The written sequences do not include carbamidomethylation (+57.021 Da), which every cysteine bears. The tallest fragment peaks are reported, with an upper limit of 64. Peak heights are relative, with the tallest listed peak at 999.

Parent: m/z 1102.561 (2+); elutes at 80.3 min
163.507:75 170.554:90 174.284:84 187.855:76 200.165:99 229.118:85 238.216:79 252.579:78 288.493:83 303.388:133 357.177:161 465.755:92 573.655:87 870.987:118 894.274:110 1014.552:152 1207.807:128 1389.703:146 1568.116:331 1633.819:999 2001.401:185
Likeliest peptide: VEQLTPFPYDLIQQDLER (prob. 0.90)
Molecular formula: C100H154N24O32; Cleavages seen: 5 of 17; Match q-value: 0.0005; From protein: 2-oxoglutarate dehydrogenase complex component E1 (A0A3Q0KF78); Taxon: Schistosoma mansoni; Observed mass: 2203.107 Da; Residues whose order the peaks leave open: V1-E2, L4-T5, P6-F7, P8-D10, L11-R18
Matched peaks: {"y8+": 1014.55, "y11+": 1389.70, "y13+": 1633.82, "b2+": 229.12, "b3+": 357.18}

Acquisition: The sample material stems from Schistosoma mansoni. Reanalysis of shotgun proteomics data from dissected esophageal fragments of adult Schistosoma mansoni worms, aimed at characterising esophageal gland proteins (such as MEG proteins) as potential vaccine antigens. The original design compared esophageal fragments with the posterior male body as a reference proteome. Dissected worm fragments were sonicated, denatured with RapiGest, reduced, alkylated and trypsin-digested; 700 ng of peptides per run were separated over a 90 min gradient on a Q Exactive HF in positive mode with Top16 DDA. The sample: material: esophageal fragment of adult worm; time: adult, 45 days after mouse infection. The protein sample was treated with trypsin for digestion. Acquisition was done on Q Exactive HF.